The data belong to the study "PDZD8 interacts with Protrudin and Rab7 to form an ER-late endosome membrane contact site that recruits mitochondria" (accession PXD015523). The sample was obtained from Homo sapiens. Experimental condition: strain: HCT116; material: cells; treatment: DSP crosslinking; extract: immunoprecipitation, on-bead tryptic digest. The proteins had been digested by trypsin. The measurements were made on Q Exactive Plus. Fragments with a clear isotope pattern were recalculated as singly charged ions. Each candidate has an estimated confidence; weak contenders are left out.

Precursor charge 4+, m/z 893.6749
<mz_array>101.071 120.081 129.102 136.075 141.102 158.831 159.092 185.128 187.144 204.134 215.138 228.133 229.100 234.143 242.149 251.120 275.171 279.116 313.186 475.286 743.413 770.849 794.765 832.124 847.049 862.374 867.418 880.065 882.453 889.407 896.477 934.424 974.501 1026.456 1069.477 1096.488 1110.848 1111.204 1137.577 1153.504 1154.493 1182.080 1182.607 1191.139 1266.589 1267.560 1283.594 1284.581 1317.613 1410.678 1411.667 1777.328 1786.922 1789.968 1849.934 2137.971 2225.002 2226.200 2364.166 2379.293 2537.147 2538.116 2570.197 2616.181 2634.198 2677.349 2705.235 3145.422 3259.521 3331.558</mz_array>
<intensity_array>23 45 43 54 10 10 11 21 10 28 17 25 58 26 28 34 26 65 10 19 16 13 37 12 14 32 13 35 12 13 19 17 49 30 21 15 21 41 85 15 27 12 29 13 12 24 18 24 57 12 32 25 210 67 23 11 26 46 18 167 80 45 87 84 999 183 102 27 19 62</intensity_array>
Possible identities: {"FMVQTIFAPPNTSDM(+15.99)EAVWKEAKPDELMDSK": "likely", "FMVQTIFAPPNTSDMEAVWKEAKPDELM(+15.99)DSK": "unlikely"}
Species: Homo sapiens
Precursor neutral mass: 3570.670 Da
Peaks accounted for for the leading candidate: 2634.198 [y23+] | 2705.235 [y24+] | 2570.197 [y23-CH4SO+] | 2616.181 [y23-H2O+] | 2537.147 [y22+] | 279.116 [b2+] | 1317.613 [y23++] | 120.081 [Imm-F] | 129.102 [y1-H2O+] | 251.120 [a2+] | 234.143 [y2+] | 2225.002 [y19+] | 228.133 [int VQ] | 101.071 [Imm-Q] | 215.138 [int TI] | 934.424 [y8+] | 2137.971 [y18+] | 159.092 [Imm-W] | 187.144 [int TI-CO]